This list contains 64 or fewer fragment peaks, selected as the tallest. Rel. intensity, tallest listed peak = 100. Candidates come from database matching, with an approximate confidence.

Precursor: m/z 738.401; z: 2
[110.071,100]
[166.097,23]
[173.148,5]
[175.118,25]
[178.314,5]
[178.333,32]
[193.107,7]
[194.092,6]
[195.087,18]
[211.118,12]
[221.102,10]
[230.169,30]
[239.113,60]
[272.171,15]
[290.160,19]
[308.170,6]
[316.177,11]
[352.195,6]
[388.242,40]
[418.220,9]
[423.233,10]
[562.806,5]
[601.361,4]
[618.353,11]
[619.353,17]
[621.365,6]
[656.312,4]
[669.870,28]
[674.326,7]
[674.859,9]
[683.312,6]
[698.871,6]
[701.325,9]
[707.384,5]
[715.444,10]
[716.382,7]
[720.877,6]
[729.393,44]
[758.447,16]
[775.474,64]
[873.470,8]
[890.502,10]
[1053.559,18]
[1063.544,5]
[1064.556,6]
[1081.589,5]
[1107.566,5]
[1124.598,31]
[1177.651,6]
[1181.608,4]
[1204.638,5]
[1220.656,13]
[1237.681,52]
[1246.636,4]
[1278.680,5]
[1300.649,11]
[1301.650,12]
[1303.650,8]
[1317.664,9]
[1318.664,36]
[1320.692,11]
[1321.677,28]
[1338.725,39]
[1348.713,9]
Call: HTLAYDK[TMT6plex]GWR
Probability correct: 99%
Could also be: none
Mods: a TMT 6/10/11-plex tag on K7; Theoretical neutral mass: 1474.7884 Da; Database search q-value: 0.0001; Precursor neutral mass: 1474.787 Da
Fragment matches: 110.07 imm. H | 175.12 y1 | 211.12 a2 | 221.10 b2-H2O | 230.17 cleaved tag | 239.11 b2 | 352.20 b3 | 418.22 y3 | 423.23 b4 | 562.81 y7++ | 601.36 int K[TMT6plex]GW | 619.35 y8++ | 669.87 y9++ | 683.31 b6-H2O | 701.33 b6 | 707.38 int AYDK[TMT6plex] | 729.39 precursor-H2O++ | 758.45 y4-NH3 | 775.47 y4 | 873.47 y5-NH3 | 890.50 y5 | 1053.56 y6 | 1107.57 y7-NH3 | 1124.60 y7 | 1220.66 y8-NH3 | 1237.68 y8 | 1338.73 y9

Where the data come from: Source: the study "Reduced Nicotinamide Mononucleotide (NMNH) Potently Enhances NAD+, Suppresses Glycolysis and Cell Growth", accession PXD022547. Sample origin: Homo sapiens. Sample conditions: material: cultured cells. Digestion: trypsin. Instrument: Orbitrap Fusion Lumos; fragmentation: HCD.